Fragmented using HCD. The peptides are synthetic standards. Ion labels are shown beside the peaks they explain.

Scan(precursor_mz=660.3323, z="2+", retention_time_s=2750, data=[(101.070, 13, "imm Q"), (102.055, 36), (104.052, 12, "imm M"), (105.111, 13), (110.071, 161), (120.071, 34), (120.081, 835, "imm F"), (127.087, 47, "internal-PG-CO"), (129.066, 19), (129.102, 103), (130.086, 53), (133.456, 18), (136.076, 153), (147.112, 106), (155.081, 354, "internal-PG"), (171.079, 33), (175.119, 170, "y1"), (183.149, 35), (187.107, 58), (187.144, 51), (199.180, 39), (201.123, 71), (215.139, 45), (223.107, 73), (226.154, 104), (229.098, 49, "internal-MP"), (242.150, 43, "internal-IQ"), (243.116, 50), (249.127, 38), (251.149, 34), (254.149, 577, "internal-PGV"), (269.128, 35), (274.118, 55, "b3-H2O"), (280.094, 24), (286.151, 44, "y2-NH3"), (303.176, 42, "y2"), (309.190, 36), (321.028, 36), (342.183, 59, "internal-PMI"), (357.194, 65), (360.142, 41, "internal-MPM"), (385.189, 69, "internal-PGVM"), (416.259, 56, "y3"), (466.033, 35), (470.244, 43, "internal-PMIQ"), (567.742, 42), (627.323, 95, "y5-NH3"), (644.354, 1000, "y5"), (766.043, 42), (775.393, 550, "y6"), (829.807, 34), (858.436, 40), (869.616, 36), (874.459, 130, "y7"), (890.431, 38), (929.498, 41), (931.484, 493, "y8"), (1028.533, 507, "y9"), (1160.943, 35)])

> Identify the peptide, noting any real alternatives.
GSFPGVMPMIQR (confidence 0.99)

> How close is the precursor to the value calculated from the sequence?
Computed m/z 660.3336, giving -1.9 ppm error.

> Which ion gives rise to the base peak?
Peak at m/z 644.354, assigned y5: the last 5 residues (PMIQR), charge 1+.

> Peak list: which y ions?
y1, y2, y3, y5, y6, y7, y8 and y9.

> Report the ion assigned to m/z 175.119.
That peak, m/z 175.119, is y1: the last residue (R), charge 1+.